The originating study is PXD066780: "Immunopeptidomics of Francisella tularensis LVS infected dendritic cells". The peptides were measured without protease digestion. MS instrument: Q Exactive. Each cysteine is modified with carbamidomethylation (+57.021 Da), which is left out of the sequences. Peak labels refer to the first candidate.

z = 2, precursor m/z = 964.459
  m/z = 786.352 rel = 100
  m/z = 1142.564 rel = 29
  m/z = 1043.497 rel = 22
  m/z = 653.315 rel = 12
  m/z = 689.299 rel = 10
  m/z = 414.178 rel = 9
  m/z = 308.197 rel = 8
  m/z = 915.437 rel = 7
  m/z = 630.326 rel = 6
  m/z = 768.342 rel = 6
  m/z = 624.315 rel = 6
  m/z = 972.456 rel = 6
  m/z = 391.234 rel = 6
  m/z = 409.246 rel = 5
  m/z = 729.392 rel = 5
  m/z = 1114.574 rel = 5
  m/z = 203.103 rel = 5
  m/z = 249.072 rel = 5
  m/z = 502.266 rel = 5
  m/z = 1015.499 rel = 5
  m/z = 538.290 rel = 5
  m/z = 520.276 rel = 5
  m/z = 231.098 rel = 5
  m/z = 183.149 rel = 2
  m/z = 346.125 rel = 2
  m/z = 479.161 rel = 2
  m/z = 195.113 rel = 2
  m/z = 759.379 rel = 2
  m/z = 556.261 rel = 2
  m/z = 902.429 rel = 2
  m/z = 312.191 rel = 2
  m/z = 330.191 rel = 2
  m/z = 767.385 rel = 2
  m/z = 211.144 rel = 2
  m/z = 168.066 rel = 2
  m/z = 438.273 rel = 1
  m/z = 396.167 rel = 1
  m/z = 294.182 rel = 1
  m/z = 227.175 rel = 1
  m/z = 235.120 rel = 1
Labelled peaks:
249.07	y(2) +DD
479.16	y(4) +TE
689.30	y(6) +PL
786.35	y(7) +P
414.18	b(3) +FEH
624.32	b(5) +PL
915.44	b(7) +YQ
972.46	b(8) +G
1043.50	b(9) +A
1142.56	b(10) +V
768.34	y(7)-H2O
396.17	b(3)-H2O
767.39	b(14)-NH3 2+
1015.50	a(9)
1114.57	a(10)
183.15	int(PL-CO)
195.11	int(PP)
203.10	int(TE-CO)
211.14	int(PL)
231.10	int(TE)
235.12	int(HP)
294.18	int(VPP)
308.20	int(PPL)
312.19	int(PLT)
346.13	int(TED)
409.25	int(PPLT)
502.27	int(PLYQ)
538.29	int(PPLTE)
556.26	int(PLTED)
630.33	int(PLYQGA)
653.32	int(PPLTED)
Peptide matches: {"FEHPLYQGAVPPLTEDD": "99%"}
Intensity explained: 92%
Bond coverage: 9 of 16
Order taken from the database: F1-H3, P4-L5, Y6-Q7, P12-L13, T14-E15